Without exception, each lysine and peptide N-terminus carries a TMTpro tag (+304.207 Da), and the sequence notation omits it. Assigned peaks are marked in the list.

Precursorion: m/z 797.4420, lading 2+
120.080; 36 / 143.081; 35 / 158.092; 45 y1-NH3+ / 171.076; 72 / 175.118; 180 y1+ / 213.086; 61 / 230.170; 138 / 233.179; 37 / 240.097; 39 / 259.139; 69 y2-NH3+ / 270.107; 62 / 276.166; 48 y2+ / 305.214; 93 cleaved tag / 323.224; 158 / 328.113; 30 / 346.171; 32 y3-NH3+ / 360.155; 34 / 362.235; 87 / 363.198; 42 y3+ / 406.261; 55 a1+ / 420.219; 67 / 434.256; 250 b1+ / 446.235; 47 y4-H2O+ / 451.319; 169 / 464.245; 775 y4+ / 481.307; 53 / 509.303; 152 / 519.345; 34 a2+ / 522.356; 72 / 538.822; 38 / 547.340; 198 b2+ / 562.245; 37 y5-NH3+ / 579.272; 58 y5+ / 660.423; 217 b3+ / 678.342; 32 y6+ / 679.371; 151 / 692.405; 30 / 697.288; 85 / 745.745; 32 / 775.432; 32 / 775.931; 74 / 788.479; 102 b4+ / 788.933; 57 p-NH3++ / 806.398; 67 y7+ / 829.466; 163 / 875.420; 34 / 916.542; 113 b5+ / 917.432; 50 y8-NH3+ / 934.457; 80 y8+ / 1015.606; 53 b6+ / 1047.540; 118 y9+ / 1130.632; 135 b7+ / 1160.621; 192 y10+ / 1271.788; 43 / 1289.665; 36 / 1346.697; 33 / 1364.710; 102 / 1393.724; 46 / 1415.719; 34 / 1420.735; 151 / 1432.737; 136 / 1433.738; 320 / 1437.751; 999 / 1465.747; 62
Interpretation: ELLQQVDTSTR
Estimated confidence: high, 99%
Molecular formula: C61[13C]7H117N17[15N]2O24
Theoretical neutral mass: 1592.8694 Da
Precursor mass error: +0.0 ppm
Explained intensity: 45%
Backbone bonds with an ion: 10 of 10
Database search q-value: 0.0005
Taxon: Homo sapiens
Neutral mass: 1592.869 Da
Specificity: one end was not made by the enzyme
Order taken from the database: none

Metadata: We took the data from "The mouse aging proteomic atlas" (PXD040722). Sampled organism(s): Mus musculus. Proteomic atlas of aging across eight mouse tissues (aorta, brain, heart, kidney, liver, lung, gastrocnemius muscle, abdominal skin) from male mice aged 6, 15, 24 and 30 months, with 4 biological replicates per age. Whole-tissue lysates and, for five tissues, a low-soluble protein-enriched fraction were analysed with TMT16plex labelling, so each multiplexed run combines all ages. Experimental condition: strain: C57BL/6J; genotype: wild type; mixed in run: ages 6, 15, 24 and 30 months. The protease here was trypsin. Instrument of acquisition: Orbitrap Fusion Lumos.